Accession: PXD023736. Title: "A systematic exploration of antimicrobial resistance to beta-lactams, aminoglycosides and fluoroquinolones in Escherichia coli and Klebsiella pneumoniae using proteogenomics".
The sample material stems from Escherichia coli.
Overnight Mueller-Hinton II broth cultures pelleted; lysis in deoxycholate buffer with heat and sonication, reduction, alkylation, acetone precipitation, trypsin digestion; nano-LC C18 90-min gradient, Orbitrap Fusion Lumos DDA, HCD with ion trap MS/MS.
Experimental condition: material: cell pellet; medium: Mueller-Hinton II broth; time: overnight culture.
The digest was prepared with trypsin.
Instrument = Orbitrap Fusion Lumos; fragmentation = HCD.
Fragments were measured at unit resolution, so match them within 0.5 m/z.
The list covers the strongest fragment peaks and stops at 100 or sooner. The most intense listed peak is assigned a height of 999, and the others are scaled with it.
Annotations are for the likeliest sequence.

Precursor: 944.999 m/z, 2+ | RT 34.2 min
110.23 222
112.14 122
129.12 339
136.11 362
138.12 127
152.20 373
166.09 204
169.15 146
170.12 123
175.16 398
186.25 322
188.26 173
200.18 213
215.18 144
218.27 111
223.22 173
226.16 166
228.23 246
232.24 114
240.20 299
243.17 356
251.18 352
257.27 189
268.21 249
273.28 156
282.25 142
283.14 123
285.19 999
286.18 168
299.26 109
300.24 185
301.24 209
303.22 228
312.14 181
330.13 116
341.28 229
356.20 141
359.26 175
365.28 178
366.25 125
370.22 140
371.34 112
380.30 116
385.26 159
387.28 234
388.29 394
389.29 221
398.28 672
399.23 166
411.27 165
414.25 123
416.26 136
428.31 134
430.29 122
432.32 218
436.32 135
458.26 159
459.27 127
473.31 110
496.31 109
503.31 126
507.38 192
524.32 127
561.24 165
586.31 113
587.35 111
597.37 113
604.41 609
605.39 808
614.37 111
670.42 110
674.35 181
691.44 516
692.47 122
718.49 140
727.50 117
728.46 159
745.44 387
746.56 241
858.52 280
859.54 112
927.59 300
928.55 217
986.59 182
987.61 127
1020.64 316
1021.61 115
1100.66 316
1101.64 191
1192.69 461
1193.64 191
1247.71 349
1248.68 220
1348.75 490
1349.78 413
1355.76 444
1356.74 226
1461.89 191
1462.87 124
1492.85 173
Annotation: y1 +R 175.16, y2 +G 232.24, y3 +A 303.22, y4 +E 432.32, y5 +E 561.24, y6 +L 674.35, y7 +A 745.44, y8 +I 858.52, y9 +Q 986.59, y10 +N 1100.66, y11 +F 1247.71, y12 +T 1348.75, y13 +L 1461.89, b2 +GK 186.25, b3 +N 300.24, b4 +Q 428.31, y2-NH3 215.18, y3-H2O 285.19, y4-H2O 414.25, b2-NH3 169.15, b3-H2O 282.25, b4-NH3 411.27, b5-NH3 524.32, a6 614.37, y7 iso1 746.56, y8 iso1 859.54, y9 iso1 987.61, y10 iso1 1101.64, y11 iso1 1248.68, y12 iso1 1349.78, y13 iso1 1462.87
Proposed peptide: GKNQLTFNQIALEEAGR
ID confidence: 0.99
Next best: none
Modifications: none; Elemental formula: C81H133N25O27; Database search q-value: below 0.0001; Source protein: DNA polymerase I (polA, P00582); Position in protein: 480-496; Taxon: Escherichia coli